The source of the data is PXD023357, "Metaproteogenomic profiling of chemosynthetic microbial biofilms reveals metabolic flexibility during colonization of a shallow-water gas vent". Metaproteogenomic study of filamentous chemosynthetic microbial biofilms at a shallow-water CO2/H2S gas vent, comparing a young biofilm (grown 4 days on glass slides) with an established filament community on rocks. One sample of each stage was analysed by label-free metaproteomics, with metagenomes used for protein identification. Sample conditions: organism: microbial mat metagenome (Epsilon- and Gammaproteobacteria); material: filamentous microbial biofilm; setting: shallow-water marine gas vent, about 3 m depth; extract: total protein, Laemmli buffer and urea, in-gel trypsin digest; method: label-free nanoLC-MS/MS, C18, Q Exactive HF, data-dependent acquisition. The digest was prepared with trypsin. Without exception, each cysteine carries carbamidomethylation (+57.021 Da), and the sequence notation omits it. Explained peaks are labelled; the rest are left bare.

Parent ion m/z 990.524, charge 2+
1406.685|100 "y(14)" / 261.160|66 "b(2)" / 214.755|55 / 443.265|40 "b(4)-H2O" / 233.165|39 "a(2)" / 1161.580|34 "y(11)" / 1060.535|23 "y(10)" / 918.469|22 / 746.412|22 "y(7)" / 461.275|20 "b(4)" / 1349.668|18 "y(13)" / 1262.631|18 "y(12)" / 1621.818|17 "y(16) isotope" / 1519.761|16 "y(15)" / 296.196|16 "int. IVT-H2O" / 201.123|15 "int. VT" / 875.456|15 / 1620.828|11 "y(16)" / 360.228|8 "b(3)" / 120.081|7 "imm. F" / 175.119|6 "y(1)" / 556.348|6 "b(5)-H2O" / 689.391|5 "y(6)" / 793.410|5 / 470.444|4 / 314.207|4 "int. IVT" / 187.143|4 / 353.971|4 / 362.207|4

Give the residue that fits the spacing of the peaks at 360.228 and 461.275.
Between the peaks lies a gap of 101.047, matching threonine (T), for which the residue mass is 101.048.

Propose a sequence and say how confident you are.
FIVTIGSTTGEQGSSNLIR (98%)

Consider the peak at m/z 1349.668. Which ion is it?
The peak at m/z 1349.668 is y(13): the last 13 residues (STTGEQGSSNLIR), charge 1+.